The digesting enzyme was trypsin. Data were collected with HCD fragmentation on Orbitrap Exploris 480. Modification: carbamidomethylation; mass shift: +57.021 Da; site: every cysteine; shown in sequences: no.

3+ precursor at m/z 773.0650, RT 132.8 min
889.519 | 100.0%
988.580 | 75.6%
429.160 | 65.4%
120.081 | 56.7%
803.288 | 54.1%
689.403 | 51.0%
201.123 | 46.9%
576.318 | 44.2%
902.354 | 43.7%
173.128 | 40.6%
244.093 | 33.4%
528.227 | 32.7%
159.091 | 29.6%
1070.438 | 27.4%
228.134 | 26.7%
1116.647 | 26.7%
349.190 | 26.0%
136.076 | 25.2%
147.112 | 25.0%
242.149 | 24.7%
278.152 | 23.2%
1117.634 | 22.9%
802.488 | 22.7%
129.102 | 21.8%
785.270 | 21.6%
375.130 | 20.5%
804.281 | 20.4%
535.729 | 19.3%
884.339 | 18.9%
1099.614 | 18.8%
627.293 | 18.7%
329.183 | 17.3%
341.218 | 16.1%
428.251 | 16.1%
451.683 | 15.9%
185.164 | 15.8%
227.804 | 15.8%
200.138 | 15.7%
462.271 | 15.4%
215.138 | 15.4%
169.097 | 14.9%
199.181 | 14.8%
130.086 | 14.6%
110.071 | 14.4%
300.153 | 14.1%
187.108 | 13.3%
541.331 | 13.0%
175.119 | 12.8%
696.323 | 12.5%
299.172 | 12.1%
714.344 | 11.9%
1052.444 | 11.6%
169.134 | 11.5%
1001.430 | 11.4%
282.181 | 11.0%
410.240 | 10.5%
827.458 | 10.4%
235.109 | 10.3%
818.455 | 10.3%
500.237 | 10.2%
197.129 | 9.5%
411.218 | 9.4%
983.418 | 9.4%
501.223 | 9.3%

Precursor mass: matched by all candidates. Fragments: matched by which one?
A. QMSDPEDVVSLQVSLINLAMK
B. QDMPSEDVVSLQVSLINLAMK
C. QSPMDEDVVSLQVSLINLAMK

Answer: B
Count of matched b and y ions: 13 for A, 15 for B and 13 for C.

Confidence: 0.99
Annotation: 129.102 is y1-H2O, 130.086 is y1-NH3, 147.112 is y1, 169.097 is int(VS-H2O), 173.128 is int(SL-CO), 187.108 is int(VS), 200.138 is int(QV-CO), 201.123 is int(SL), 228.134 is int(QV), 242.149 is int(LQ), 244.093 is b2, 278.152 is y2, 299.172 is int(NLA), 329.183 is int(SLQ), 341.218 is int(LQV), 349.190 is y3, 375.130 is b3, 428.251 is int(VSLQ), 429.160 is int(PSED), 462.271 is y4, 528.227 is int(PSEDV), 576.318 is y5, 689.403 is y6, 785.270 is b7-H2O, 802.488 is y7, 803.288 is b7, 884.339 is b8-H2O, 889.519 is y8, 902.354 is b8, 983.418 is b9-H2O, 988.580 is y9, 1001.430 is b9, 1070.438 is b10-H2O, 1099.614 is y10-NH3, 1116.647 is y10